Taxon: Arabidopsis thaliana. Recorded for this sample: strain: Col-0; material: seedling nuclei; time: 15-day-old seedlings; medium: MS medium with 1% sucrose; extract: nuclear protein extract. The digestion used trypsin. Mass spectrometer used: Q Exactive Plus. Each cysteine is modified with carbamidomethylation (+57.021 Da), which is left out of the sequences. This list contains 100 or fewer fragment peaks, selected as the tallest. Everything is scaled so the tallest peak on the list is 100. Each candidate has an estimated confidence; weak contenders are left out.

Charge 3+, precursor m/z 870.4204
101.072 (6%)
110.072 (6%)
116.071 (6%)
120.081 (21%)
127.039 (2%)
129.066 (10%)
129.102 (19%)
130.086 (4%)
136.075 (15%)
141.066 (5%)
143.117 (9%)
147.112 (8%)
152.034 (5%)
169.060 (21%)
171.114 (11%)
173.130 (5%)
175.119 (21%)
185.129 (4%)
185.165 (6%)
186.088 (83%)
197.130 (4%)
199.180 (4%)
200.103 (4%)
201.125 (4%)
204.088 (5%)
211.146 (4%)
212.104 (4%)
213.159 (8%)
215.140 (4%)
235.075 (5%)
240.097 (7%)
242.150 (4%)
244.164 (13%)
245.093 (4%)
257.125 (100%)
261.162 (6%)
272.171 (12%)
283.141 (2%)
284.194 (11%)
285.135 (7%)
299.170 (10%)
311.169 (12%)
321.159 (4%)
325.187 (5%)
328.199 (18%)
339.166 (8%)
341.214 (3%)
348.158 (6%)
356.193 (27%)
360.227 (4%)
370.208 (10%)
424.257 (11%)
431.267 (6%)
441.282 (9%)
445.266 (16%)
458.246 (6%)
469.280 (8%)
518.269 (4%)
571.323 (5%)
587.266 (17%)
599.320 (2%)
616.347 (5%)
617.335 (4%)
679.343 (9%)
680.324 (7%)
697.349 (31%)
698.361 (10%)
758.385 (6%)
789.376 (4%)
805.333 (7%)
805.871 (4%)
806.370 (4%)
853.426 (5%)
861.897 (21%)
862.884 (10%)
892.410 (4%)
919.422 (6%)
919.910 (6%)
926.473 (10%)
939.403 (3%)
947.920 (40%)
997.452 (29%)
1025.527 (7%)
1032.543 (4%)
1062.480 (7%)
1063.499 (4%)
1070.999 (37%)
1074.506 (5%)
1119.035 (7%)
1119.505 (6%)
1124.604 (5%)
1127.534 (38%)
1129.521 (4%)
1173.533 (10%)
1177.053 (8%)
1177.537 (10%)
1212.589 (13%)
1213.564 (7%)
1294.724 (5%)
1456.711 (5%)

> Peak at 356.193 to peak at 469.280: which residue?
Between the peaks lies a gap of 113.087, matching leucine or isoleucine (L/I), for which the residue mass is 113.084.

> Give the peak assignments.
- 175.119: y1 +R
- 445.266: y3 +NR
- 697.349: y5 +HD
- 1173.533: y9
- 587.266: y9^2
- 861.897: y14^2
- 919.422: y15^2 +D
- 947.920: y16^2 +G
- 997.452: y17^2 +V
- 1070.999: y18^2 +F
- 1127.534: y19^2 +L
- 1177.053: y20^2 +V
- 1212.589: y21^2 +A
- 186.088: b2 +GQ
- 257.125: b3 +A
- 356.193: b4 +V
- 469.280: b5 +L
- 616.347: b6 +F
- 679.343: y5-H2O
- 680.324: y5-NH3
- 892.410: y7-NH3
- 939.403: y16-NH3^2
- 1062.480: y18-NH3^2
- 1119.035: y19-NH3^2
- 169.060: b2-NH3
- 240.097: b3-NH3
- 339.166: b4-NH3
- 599.320: b6-NH3
- 328.199: a4
- 441.282: a5
- 143.117: int(AV-CO)
- 171.114: int(AV)
- 173.130: int(IS-CO)
- 185.165: int(VL-CO)
- 200.103: int(QA)
- 201.125: int(IS)
- 213.159: int(VL)
- 261.162: int(LF)
- 299.170: int(QAV)
- 360.227: int(VLF)
- 431.267: int(AVLF)
- 101.072: immonium Q
- 110.072: immonium H
- 120.081: immonium F
- 136.075: immonium Y

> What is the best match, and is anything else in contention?
#1 GQAVLFVGDISYADTYPDHDNRR (secure)

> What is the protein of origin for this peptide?
Purple acid phosphatase 10 (PAP10, Q9SIV9), residues 188 to 210 (shared; other genes: 2).

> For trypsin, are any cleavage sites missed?
1; cleavage was missed after R22.

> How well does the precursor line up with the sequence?
The theoretical m/z is 870.4175, which gives an error of +3.3 ppm.

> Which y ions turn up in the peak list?
y1, y3, y5, y9, y14, y15, y16, y17, y18, y19, y20 and y21.